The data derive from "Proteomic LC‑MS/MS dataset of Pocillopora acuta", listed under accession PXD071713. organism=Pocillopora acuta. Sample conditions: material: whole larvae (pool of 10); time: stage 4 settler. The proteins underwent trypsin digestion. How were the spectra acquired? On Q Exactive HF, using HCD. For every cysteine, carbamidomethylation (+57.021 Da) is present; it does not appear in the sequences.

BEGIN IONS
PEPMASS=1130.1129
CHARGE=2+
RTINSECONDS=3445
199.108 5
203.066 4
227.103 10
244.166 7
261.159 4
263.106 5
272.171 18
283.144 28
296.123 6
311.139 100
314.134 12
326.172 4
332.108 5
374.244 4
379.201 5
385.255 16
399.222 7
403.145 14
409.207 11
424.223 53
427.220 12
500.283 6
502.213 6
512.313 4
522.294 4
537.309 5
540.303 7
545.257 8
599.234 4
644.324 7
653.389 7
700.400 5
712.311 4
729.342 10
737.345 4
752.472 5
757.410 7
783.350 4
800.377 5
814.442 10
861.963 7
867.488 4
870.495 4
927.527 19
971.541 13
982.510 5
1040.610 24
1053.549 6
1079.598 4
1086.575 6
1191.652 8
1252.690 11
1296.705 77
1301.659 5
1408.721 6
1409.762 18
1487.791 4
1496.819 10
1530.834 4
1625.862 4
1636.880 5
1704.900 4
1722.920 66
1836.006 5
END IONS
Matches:
- YFILPESLPLDTLLVDDAPK: 0.99
Elemental formula: C107H167N21O32; Calculated monoisotopic mass: 2258.2086 Da; Backbone bonds with an ion: 13 of 19; Order not shown by the fragments: Y1-F2, S7-L8, P9-L10, D16-A18, P19-K20
Peak annotations: 244.166 [y2]; 545.257 [y5]; 644.324 [y6]; 757.410 [y7]; 870.495 [y8]; 971.541 [y9]; 1086.575 [y10]; 1296.705 [y12]; 1496.819 [y14]; 1625.862 [y15]; 1722.920 [y16]; 861.963 [y16 2+]; 1836.006 [y17]; 311.139 [b2]; 424.223 [b3]; 537.309 [b4]; 1704.900 [y16-H2O]; 283.144 [a2]; 199.108 [internal PE-CO]; 227.103 [internal PE]; 261.159 [internal FI]; 296.123 [internal PES-H2O]; 314.134 [internal PES]; 326.172 [internal PLD]; 374.244 [internal FIL]; 427.220 [internal LPES]; 540.303 [internal PLDTL]; 653.389 [internal PLDTLL]